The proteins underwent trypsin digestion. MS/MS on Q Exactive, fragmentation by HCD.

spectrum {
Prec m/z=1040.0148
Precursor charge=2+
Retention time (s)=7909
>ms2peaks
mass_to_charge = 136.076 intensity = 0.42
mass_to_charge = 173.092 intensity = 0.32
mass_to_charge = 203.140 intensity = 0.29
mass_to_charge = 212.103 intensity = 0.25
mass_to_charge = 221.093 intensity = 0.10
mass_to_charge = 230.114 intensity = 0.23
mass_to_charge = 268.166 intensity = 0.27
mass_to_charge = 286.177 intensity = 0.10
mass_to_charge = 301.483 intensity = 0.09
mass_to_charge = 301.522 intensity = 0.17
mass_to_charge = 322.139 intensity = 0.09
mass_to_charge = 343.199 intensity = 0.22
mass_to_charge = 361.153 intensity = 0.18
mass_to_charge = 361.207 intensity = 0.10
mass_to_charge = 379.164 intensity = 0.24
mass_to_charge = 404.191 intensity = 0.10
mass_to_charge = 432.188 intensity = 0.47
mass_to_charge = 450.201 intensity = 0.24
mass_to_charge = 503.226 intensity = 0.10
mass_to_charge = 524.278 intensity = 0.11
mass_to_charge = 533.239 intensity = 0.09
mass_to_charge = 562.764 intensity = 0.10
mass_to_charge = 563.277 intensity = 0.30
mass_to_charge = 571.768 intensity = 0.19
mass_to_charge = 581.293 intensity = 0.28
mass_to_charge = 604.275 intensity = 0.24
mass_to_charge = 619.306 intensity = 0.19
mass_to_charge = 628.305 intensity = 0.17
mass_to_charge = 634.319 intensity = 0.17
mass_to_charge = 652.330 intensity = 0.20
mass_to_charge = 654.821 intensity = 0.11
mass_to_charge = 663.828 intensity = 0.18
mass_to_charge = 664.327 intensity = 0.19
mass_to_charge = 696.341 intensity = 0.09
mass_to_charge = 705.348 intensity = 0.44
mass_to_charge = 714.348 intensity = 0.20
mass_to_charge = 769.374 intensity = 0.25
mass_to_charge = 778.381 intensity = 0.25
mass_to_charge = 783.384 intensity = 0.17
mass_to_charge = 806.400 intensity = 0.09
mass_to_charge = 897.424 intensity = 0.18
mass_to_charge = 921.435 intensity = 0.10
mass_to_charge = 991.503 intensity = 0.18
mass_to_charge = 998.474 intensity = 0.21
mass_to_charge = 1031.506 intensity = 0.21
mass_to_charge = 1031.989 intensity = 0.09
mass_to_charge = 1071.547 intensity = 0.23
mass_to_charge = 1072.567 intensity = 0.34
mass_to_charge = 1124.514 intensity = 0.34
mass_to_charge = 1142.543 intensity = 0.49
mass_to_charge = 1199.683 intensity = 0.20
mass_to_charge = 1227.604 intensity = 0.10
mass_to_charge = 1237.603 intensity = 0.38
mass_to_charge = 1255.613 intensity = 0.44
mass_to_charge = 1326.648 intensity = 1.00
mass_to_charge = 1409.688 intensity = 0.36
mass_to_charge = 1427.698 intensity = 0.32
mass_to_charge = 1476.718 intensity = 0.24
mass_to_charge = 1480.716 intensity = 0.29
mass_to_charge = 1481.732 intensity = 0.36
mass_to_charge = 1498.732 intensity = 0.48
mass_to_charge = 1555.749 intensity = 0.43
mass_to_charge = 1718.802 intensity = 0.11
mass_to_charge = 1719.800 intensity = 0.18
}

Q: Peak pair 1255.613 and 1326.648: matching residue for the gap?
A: Taking the difference yields 71.035, in agreement with alanine (A), residue mass 71.037.

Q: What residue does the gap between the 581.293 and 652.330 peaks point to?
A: The gap equals 71.037 and corresponds to alanine (A), which has a residue mass of 71.037.

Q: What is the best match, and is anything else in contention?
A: ATLLSHC(cam)NTGSLATAGYGTAL (0.99)

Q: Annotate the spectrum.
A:
* 1326.648 = b13
* 1498.732 = b15
* 1255.613 = b12
* 705.348 = b14-H2O^2
* 1555.749 = b16
* 136.076 = immonium Y
* 1237.603 = b12-H2O
* 1481.732 = b15-H2O isotope
* 1409.688 = b14-H2O
* 1124.514 = b11-H2O
* 173.092 = b2
* 1427.698 = b14
* 563.277 = y6-H2O
* 203.140 = y2
* 1480.716 = b15-H2O
* 581.293 = y6
* 268.166 = b3-H2O
* 769.374 = b16-H2O^2
* 778.381 = b16^2
* 212.103 = internal TAG-H2O
* 379.164 = internal GYGT
* 230.114 = internal TAG
* 343.199 = y4-H2O
* 998.474 = b9
* 1031.506 = p-NH3^2
* 714.348 = b14^2
* 652.330 = y7
* 664.327 = b13^2 isotope
* 619.306 = b12-H2O^2
* 571.768 = b11^2
* 663.828 = b13^2
* 897.424 = b8
* 1719.800 = b17 isotope
* 628.305 = b12^2
* 783.384 = b7
* 634.319 = y7-H2O
* 654.821 = b13-H2O^2
* 1718.802 = b17
* 524.278 = y5
* 221.093 = internal GY
* 361.207 = y4
* 562.764 = b11-H2O^2
* 286.177 = b3
* 322.139 = internal YGT
* 806.400 = y9-H2O

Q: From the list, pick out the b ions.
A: b2, b3, b7, b8, b9, b11, b12, b13, b14, b15, b16 and b17.

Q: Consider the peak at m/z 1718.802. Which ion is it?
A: Peak m/z 1718.802 -> b17: the first 17 residues (ATLLSHCNTGSLATAGY), charge 1+.